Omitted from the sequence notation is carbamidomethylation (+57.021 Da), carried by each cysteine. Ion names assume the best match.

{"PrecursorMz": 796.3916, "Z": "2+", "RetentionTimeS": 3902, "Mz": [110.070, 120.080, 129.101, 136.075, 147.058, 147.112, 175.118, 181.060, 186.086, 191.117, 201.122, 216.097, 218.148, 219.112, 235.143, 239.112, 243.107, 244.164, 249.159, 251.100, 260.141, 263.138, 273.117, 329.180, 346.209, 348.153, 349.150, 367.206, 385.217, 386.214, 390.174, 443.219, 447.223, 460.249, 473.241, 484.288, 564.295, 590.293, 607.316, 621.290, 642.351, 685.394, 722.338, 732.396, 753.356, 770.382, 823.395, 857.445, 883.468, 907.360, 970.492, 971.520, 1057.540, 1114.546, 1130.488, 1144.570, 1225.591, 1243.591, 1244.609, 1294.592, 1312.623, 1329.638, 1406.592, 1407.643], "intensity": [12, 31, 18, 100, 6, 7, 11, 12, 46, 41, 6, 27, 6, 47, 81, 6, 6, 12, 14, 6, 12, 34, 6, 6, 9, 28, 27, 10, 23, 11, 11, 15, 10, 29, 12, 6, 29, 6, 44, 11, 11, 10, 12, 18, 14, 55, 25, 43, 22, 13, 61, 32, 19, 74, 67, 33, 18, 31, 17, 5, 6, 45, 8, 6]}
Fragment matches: 147.112 (y1), 218.148 (y2), 346.209 (y3), 460.249 (y4), 607.316 (y5), 770.382 (y6), 883.468 (y7), 970.492 (y8), 1114.546 (y10), 1329.638 (y12), 263.138 (b2), 129.101 (y1-H2O), 201.122 (y2-NH3), 329.180 (y3-NH3), 443.219 (y4-NH3), 590.293 (y5-NH3), 753.356 (y6-NH3), 1225.591 (y11-NH3), 1312.623 (y12-NH3), 235.143 (a2), 186.086 (int QG), 216.097 (int SQ), 243.107 (int NQ), 251.100 (int YS), 273.117 (int SQG), 390.174 (int FNQ), 120.080 (imm F), 136.075 (imm Y)
Candidates: {"VYSQGSSLYFNQAK": "high"}
Modified residues: none; Explained intensity: 53%; Backbone bonds with an ion: 10 of 13; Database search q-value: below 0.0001; Source protein: FAS1 domain-containing protein (MEDL_61336, A0A8S3UVK6); Protein positions: 113-126; Neutral mass: 1590.769 Da; Order not fixed by the main ion series: V1-Y2, S3-Q4, G5-S6

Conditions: This one is from Mytilus edulis. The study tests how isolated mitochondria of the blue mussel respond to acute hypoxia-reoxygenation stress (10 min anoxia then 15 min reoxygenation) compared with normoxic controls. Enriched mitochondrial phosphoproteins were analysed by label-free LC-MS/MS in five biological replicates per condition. Recorded for this sample: material: digestive gland mitochondria; extract: phosphoprotein enrichment; treatment: hypoxia-reoxygenation (10 min anoxia, 15 min reoxygenation). The enzyme used for digestion was trypsin. The instrument in this experiment was Q Exactive.